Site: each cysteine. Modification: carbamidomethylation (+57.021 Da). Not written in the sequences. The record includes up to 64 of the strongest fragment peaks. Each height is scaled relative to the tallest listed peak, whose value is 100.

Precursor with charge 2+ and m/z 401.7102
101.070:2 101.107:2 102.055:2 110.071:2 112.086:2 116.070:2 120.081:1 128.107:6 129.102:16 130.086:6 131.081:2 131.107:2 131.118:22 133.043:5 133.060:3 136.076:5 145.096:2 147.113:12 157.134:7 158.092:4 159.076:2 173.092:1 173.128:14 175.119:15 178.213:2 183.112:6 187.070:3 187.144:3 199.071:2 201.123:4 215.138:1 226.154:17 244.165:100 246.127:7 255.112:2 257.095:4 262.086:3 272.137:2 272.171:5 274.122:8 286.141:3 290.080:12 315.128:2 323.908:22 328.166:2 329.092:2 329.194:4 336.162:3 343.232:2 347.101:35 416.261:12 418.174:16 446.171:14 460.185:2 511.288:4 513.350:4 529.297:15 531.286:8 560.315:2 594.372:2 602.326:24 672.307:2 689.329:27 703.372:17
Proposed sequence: LCEGVPK
Probability: 98%
Modifications: only the fixed ones; Theoretical neutral mass: 801.4055 Da; Precursor mass error: +0.5 ppm; Intensity explained: 53%; Bonds covered: 5 of 6; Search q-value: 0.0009; Residues whose order the peaks leave open: E3-G4
Assigned peaks: {"101.11": "K immonium", "102.06": "E immonium", "129.10": "y1-H2O", "130.09": "y1-NH3", "133.04": "C(cam) immonium", "147.11": "y1", "226.15": "y2-H2O", "244.17": "y2", "246.13": "a2", "274.12": "b2", "286.14": "EGV internal", "329.09": "CEG-H2O internal", "336.16": "y6-H2O 2+", "343.23": "y3", "347.10": "CEG internal", "446.17": "CEGV internal", "460.19": "b4", "511.29": "y5-H2O", "529.30": "y5", "672.31": "y6-NH3", "689.33": "y6"}

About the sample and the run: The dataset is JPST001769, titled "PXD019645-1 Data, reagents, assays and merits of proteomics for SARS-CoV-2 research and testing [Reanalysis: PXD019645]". The peptides result from digestion with trypsin. The instrument in this experiment was Orbitrap Fusion Lumos.